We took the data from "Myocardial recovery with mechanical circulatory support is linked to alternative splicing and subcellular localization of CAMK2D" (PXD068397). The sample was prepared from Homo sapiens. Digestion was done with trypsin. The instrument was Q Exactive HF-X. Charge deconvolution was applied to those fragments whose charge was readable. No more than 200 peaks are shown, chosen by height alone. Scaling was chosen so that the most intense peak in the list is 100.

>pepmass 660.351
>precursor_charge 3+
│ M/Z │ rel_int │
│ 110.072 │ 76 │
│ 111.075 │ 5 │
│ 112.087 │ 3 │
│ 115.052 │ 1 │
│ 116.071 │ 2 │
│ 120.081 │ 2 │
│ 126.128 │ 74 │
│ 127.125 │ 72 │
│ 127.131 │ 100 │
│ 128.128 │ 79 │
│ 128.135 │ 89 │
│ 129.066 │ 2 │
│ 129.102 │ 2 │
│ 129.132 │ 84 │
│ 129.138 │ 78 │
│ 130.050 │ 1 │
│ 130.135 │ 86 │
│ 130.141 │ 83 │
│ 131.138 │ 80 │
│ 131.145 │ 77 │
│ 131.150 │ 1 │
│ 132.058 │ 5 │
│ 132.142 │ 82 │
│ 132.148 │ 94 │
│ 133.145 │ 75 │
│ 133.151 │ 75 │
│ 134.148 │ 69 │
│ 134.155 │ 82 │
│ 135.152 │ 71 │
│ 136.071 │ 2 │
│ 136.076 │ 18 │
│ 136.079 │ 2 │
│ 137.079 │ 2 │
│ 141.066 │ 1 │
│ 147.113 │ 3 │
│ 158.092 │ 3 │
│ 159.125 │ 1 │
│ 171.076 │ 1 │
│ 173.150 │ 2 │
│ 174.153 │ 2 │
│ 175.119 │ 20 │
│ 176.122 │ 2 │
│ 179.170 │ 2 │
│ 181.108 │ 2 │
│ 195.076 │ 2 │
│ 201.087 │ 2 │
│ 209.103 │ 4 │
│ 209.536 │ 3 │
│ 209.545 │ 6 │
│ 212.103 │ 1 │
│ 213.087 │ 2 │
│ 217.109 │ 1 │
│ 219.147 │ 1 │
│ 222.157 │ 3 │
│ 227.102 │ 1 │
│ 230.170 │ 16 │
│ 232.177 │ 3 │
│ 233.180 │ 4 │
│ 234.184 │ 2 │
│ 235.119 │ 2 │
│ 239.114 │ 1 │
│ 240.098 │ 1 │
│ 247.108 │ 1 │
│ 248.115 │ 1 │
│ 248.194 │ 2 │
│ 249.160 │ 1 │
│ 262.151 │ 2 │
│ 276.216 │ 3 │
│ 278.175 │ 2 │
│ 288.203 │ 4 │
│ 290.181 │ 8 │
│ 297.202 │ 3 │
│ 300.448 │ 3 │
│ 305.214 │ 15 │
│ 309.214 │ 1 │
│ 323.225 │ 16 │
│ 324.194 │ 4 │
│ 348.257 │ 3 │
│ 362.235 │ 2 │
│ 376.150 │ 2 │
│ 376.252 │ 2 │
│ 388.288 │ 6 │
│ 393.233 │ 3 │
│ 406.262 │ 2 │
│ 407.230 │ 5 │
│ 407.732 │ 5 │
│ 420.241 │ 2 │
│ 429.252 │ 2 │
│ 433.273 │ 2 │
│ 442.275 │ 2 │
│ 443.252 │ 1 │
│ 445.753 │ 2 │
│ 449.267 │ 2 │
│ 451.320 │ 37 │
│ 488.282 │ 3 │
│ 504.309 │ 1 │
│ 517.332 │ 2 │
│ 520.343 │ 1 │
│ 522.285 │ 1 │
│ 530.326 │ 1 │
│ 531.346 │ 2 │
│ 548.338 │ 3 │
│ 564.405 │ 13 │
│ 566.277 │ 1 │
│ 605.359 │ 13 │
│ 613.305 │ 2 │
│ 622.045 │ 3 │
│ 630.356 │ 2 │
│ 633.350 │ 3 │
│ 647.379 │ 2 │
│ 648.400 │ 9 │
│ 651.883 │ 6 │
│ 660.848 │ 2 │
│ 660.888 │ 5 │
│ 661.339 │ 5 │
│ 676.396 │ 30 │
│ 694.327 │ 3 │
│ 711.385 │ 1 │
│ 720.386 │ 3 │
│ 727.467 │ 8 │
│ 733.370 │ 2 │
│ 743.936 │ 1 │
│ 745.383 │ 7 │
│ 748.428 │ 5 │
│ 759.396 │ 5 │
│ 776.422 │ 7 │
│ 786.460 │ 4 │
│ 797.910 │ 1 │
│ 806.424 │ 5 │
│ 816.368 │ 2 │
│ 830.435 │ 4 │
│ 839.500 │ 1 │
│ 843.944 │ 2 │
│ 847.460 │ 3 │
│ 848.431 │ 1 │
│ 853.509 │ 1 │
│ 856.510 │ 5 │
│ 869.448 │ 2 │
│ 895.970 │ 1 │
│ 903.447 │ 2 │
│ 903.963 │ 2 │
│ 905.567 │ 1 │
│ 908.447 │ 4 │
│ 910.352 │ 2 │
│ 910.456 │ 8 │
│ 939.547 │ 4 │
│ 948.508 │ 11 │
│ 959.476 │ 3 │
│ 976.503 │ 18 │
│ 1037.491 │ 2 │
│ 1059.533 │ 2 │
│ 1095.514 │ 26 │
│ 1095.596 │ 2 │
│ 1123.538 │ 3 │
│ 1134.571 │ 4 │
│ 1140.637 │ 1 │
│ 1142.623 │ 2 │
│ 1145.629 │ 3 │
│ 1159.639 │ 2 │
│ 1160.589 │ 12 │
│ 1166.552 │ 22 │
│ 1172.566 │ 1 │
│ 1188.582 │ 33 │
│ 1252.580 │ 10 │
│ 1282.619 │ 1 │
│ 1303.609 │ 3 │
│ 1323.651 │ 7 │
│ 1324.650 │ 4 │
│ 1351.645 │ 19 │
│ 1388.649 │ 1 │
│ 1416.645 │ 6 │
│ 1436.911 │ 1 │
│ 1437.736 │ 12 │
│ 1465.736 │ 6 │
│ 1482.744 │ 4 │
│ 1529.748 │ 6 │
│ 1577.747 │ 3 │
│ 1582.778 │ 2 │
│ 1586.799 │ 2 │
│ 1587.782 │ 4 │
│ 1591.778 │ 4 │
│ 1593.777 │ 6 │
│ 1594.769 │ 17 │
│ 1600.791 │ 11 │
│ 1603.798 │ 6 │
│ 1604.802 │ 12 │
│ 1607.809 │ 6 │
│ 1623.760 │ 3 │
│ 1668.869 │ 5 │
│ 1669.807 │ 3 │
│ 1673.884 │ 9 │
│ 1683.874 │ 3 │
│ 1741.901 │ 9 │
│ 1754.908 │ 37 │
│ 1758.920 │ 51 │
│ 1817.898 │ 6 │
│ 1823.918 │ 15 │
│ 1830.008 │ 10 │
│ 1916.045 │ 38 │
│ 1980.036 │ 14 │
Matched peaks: 451.320: y1; 564.405: y2; 727.467: y3; 856.510: y4; 1603.798: y10; 376.252: b1; 647.379: b3; 324.194: b3^2; 776.422: b4; 847.460: b5; 976.503: b6; 1123.538: b7; 1252.580: b8; 420.241: y4-NH3^2; 939.547: y5-CH4SO; 630.356: b3-NH3; 759.396: b4-NH3; 830.435: b5-NH3; 959.476: b6-NH3; 1059.533: b7-CH4SO; 1188.582: b8-CH4SO; 1351.645: b9-CH4SO; 348.257: a1; 748.428: a4; 948.508: a6; 112.087: imm R-NH3; 136.076: imm Y; 305.214: tag ion; 126.128: tag reporter; 127.125: tag reporter; 127.131: tag reporter; 128.128: tag reporter; 128.135: tag reporter; 129.132: tag reporter; 129.138: tag reporter; 130.135: tag reporter; 130.141: tag reporter; 131.138: tag reporter; 131.145: tag reporter; 131.150: tag reporter; 132.142: tag reporter; 132.148: tag reporter; 133.145: tag reporter; 133.151: tag reporter; 134.148: tag reporter; 134.155: tag reporter; 135.152: tag reporter; 137.079: imm Y 13C
Potential peptides: {"[TMTpro]-ARDEAEM[Oxidation]EYLK[TMTpro]": "99%"}
PTMs: a TMTpro tag on the N-terminus, oxidation on M7 and a TMTpro tag on K11; Molecular formula: C73[13C]14H141N17[15N]4O28S; Calculated mass: 1978.0327 Da; Matched intensity: 67%; Backbone bonds with an ion: 9 of 10; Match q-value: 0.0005; Precursor neutral mass: 1978.031 Da